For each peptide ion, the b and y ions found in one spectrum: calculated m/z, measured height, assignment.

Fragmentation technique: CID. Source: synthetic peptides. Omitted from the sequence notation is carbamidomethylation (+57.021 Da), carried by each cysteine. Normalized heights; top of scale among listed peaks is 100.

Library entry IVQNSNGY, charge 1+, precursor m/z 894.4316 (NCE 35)
341.218,"12.0" <b3>
353.146,"6.0" <y3>
440.178,"2.0" <y4>
455.261,"31.0" <b4>
542.293,"48.0" <b5>
554.221,"61.0" <y5>
656.336,"70.0" <b6>
682.279,"100.0" <y6>
713.358,"80.0" <b7>
781.348,"6.0" <y7>

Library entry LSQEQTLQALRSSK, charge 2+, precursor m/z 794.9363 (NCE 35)
321.177,"15.2" <y3>
329.182,"4.3" <b3>
395.233,"2.2" <y7^2>
458.225,"15.2" <b4>
477.278,"56.5" <y4>
566.328,"39.1" <y10^2>
586.283,"10.9" <b5>
590.362,"39.1" <y5>
630.849,"37.0" <y11^2>
634.852,"10.9" <b11^2>
661.399,"100.0" <y6>
678.367,"6.5" <b12^2>
687.331,"15.2" <b6>
694.878,"56.5" <y12^2>
721.884,"10.9" <b13^2>
738.394,"69.6" <y13^2>
789.458,"15.2" <y7>
800.415,"4.3" <b7>
902.542,"54.3" <y8>
928.473,"8.7" <b8>
999.511,"15.2" <b9>
1003.589,"71.7" <y9>
1112.595,"10.9" <b10>
1131.648,"50.0" <y10>
1260.691,"26.1" <y11>
1268.696,"30.4" <b11>
1355.728,"10.9" <b12>
1442.760,"13.0" <b13>

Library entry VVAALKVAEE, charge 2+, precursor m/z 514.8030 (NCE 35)
148.060,"2.0" <y1>
199.144,"24.0" <b2>
270.181,"9.0" <b3>
277.103,"12.0" <y2>
341.218,"9.0" <b4>
348.140,"2.0" <y3>
415.735,"4.0" <y8^2>
441.276,"2.0" <b9^2>
447.209,"6.0" <y4>
454.302,"16.0" <b5>
465.269,"2.0" <y9^2>
575.304,"22.0" <y5>
582.397,"4.0" <b6>
681.466,"5.0" <b7>
688.388,"24.0" <y6>
752.503,"38.0" <b8>
759.425,"18.0" <y7>
830.462,"100.0" <y8>
881.545,"23.0" <b9>
929.530,"1.0" <y9>